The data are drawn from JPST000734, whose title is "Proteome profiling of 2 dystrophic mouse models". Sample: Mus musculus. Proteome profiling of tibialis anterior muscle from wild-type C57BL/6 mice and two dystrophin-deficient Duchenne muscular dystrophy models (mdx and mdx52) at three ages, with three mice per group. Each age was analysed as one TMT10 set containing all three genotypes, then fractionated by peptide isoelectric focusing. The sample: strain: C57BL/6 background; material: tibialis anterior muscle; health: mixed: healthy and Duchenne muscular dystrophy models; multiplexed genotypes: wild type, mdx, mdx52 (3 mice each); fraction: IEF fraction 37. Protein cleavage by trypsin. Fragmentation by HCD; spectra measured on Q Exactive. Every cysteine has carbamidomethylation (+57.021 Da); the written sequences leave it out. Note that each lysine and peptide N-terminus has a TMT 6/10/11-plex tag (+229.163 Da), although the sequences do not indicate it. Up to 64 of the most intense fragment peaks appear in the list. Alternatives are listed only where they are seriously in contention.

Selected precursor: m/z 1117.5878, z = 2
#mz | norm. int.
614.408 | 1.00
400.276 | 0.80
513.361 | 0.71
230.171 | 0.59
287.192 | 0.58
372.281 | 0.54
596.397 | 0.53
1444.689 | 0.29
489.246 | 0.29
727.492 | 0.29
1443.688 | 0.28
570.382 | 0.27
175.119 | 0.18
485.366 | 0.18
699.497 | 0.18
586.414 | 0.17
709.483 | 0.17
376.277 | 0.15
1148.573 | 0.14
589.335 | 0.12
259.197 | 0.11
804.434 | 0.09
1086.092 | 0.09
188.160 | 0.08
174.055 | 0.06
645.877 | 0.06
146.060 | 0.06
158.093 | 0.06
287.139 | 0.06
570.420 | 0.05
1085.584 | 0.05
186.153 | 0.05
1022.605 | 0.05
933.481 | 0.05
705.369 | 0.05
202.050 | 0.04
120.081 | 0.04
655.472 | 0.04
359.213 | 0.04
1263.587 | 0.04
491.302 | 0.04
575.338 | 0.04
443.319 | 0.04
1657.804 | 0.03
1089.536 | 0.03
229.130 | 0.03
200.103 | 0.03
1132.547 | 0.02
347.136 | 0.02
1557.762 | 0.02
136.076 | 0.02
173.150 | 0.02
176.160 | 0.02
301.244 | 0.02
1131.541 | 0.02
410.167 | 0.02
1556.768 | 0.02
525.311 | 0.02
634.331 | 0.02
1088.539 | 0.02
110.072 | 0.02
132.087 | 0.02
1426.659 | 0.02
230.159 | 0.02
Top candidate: GLLTIPM[Oxidation]DNTEVAQW[Dioxidation]LR [85%]
Elemental formula: C95[13C]4H161N24[15N]O31S
Error: -0.2 ppm
Matched intensity: 83%
Bonds covered: 12 of 16
From protein: Golgi-specific brefeldin A-resistance guanine nucleotide exchange factor 1 (Gbf1, Q6DFZ1)
Precursor neutral mass: 2233.161 Da
Order not fixed by the main ion series: P6-M7, N9-T10, Q14-L16
Peak annotations:
- 158.093: y1-NH3
- 175.119: y1
- 200.103: int(AQ)
- 230.171: cleaved tag
- 259.197: a1
- 287.192: b1
- 347.136: int(QW[Dioxidation])
- 372.281: a2
- 400.276: b2
- 485.366: a3
- 489.246: y3-NH3
- 513.361: b3
- 586.414: a4
- 596.397: b4-H2O
- 614.408: b4
- 634.331: y4
- 699.497: a5
- 705.369: y5
- 709.483: b5-H2O
- 727.492: b5
- 804.434: y6
- 933.481: y7
- 1022.605: b8-CH4SO
- 1085.584: precursor-CH4SO^2+
- 1086.092: precursor-CH4SO^2+ isotope
- 1131.541: y9-NH3
- 1132.547: y9-NH3 isotope
- 1148.573: y9
- 1263.587: y10
- 1443.688: y12-CH4SO
- 1444.689: y12-CH4SO isotope
- 1556.768: y13-CH4SO
- 1557.762: y13-CH4SO isotope